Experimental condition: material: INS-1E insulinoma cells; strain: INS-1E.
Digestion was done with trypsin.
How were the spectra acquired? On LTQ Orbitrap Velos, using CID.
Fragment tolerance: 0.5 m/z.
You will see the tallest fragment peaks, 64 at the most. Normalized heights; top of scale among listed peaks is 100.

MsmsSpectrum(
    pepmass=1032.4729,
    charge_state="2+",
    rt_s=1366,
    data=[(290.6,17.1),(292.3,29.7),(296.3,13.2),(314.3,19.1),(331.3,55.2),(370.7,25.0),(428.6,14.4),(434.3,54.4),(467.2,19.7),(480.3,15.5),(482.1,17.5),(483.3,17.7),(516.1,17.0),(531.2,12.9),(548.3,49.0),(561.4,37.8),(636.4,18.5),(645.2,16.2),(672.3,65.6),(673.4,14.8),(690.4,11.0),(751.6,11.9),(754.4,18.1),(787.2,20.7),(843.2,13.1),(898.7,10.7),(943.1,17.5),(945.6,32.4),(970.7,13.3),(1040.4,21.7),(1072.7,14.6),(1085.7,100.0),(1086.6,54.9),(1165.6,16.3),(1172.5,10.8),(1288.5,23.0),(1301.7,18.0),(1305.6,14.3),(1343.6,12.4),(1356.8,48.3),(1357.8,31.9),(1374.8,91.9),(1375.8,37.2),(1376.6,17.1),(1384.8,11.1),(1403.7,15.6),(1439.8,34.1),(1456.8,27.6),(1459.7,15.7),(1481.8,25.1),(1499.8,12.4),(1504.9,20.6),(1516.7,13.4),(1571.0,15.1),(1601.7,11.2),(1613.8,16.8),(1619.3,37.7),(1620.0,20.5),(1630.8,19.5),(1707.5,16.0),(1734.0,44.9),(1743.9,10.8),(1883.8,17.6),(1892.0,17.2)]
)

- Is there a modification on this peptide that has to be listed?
  Yes. What should be reported: an iTRAQ 8-plex tag on the N-terminus.

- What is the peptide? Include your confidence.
  [iTRAQ8plex]-ENPPVEDSSDEDDRR, probability 99%

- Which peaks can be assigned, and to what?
  331.3,y2
561.4,y4
690.4,y5
1516.7,y13
1630.8,y14
434.3,b1
548.3,b2
645.2,b3
970.7,b6
1085.7,b7
1172.5,b8
1374.8,b10
1734.0,b13
945.6,b14^2
314.3,y2-NH3
1305.6,y11-NH3
1499.8,y13-NH3
1613.8,y14-NH3
531.2,b2-NH3
1356.8,b10-H2O
1601.7,b12-NH3
1086.6,b7 isotope
1357.8,b10-H2O isotope
1375.8,b10 isotope

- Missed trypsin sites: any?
  1; cleavage was missed after R14.

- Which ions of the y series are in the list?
  y2, y4, y5, y13 and y14.

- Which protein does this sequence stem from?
  dolichyl-diphosphooligosaccharide--protein glycotransferase (Stt3b, A0ABK0L9F4, Rattus norvegicus), residues 489 to 503.

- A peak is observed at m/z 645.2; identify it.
  For m/z 645.2, the assignment is b3: the first 3 residues (ENP), charge 1+.